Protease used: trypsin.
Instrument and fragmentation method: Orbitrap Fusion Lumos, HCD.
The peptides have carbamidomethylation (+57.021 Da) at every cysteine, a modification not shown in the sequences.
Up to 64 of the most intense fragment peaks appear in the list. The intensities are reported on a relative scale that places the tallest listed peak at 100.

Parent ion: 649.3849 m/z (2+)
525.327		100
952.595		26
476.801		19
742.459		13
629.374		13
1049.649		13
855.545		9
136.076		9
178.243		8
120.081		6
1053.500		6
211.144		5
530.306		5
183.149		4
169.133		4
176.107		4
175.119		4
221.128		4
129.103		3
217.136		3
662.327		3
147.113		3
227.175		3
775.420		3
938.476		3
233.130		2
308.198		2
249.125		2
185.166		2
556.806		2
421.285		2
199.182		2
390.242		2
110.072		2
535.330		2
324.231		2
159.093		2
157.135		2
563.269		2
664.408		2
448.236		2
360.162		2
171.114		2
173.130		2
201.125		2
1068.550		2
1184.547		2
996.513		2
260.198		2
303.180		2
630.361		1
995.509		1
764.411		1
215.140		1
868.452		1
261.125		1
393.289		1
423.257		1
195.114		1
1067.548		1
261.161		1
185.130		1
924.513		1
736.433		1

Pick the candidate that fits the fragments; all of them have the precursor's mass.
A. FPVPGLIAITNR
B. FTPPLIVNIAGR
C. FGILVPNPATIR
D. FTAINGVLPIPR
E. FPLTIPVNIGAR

Option: B; peptide: FTPPLIVNIAGR. b and y ions matched to peaks: 1 for A, 11 for B, 1 for C, 4 for D and 4 for E.

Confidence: 99%
Marked peaks:
120.081	immonium F
157.135	int IA-CO
175.119	y1
183.149	int PL-CO
185.130	int IA
195.114	int PP
199.182	int LI-CO
211.144	int PL
221.128	a2
227.175	int LI
249.125	b2
303.180	y3
308.198	int PPL
324.231	int PLI
421.285	int PPLI
476.801	y9^2+
525.327	y10^2+
530.306	y5
629.374	y6
742.459	y7
855.545	y8
952.595	y9
1049.649	y10
Another precursor seems to contribute: IMDYLVDICR [z=2] - b3 360.162, y3 448.236, y5 662.327, y6 775.420, y7 938.476, y8 1053.500, y9 1184.547